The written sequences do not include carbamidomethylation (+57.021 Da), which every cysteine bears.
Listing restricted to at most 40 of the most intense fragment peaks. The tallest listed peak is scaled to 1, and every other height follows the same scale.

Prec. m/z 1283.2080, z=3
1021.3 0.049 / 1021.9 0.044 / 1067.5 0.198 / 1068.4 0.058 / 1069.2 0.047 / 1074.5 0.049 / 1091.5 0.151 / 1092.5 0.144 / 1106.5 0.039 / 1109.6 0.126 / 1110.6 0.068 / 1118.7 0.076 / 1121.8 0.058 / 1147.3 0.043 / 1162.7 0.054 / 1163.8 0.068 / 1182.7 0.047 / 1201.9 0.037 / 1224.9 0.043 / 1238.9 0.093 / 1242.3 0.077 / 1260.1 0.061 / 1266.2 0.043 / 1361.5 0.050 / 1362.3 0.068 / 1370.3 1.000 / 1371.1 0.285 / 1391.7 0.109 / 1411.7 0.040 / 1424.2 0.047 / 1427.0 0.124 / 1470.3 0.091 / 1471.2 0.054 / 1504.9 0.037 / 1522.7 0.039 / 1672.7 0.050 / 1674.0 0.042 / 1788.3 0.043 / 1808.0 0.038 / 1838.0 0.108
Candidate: VASSGTGDSFSLPCGVDGIECNDQVNNPCEDYEVR [0.60]
Precursor neutral mass: 3846.602 Da
Ion assignments: 1370.3: y23^2+, 1067.5: y8, 1091.5: b12-H2O, 1109.6: b12, 1427.0: y24^2+, 1470.3: y25^2+, 1110.6: b12 13C, 1068.4: y8 13C, 1808.0: b19

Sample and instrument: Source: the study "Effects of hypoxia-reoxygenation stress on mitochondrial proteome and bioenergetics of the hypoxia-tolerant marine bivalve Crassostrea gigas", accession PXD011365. This sample is of Magallana gigas origin. Conditions of this sample: material: gill mitochondria; extract: phosphoprotein-enriched mitochondrial proteins. Digestion was done with trypsin. Fragments were measured at unit resolution, so match them within 0.5 m/z.